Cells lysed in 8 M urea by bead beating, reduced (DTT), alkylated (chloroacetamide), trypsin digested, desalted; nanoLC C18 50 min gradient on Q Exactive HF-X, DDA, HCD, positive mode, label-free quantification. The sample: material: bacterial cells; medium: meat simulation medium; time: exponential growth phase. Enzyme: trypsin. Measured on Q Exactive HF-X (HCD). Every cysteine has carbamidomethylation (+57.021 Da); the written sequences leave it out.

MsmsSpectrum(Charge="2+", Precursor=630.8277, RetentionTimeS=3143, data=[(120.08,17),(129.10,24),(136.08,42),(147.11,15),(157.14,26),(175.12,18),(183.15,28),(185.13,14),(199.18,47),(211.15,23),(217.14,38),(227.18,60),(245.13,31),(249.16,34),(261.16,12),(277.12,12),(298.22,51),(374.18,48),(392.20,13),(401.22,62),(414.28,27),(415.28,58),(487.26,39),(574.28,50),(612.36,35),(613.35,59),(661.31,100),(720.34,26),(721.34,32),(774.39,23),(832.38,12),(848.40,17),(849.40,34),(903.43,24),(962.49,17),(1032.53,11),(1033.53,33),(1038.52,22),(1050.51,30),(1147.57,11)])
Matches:
- IPFELPGDMNK | 0.99
Modified residues: none
Calculated mass: 1259.6220 Da
Mass error: +14.9 ppm
Backbone bonds with an ion: 8 of 10
Protein's organism: Carnobacterium maltaromaticum
Neutral mass: 1259.641 Da
Marked peaks:
imm. F	120.08
y1-H2O	129.10
y1	147.11
a2	183.15
b2	211.15
y2	261.16
int(PFE)	374.18
y3	392.20
b4	487.26
y10^2	574.28
y6	661.31
y7	774.39
y8	903.43
y9	1050.51
y10	1147.57
Probable co-eluting peptide: LLAIQGFDPER [z=2] - y1 175.12, b2 227.18, b3 298.22, y3 401.22, y6 720.34, y7 848.40, y9 1032.53